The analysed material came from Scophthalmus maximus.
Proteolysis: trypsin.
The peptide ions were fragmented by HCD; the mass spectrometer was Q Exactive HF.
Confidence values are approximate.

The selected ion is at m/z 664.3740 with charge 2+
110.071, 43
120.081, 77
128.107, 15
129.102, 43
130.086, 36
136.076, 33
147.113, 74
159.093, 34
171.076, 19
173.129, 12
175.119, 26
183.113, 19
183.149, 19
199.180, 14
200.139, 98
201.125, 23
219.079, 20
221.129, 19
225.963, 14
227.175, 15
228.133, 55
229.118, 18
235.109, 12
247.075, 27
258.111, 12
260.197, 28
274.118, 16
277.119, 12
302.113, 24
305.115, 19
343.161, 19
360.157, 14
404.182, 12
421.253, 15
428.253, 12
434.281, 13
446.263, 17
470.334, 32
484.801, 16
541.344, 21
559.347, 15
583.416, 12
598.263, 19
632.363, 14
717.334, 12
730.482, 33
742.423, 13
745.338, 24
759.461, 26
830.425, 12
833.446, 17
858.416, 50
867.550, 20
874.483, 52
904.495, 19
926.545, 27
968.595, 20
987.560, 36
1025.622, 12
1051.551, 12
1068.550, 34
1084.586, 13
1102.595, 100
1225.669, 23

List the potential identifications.
1) DMLTHFLPIIK [firm, 99%]

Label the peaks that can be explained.
y1 at 147.113 | y2 at 260.197 | y4 at 470.334 | y5 at 583.416 | y6 at 730.482 | y7 at 867.550 | y7++ at 434.281 | y8 at 968.595 | y8++ at 484.801 | y9++ at 541.344 | b2 at 247.075 | b3 at 360.157 | b5 at 598.263 | b6 at 745.338 | b7 at 858.416 | b9 at 1068.550 | y1-H2O at 129.102 | y1-NH3 at 130.086 | a2 at 219.079 | a7 at 830.425 | immonium H at 110.071 | immonium F at 120.081
Apparently also in the isolation window: NLDLDSIIAEVK (2+), giving b2 at 228.133 | b3 at 343.161 | y4 at 446.263 | y5 at 559.347 | y7 at 759.461 | y8 at 874.483 | y10 at 1102.595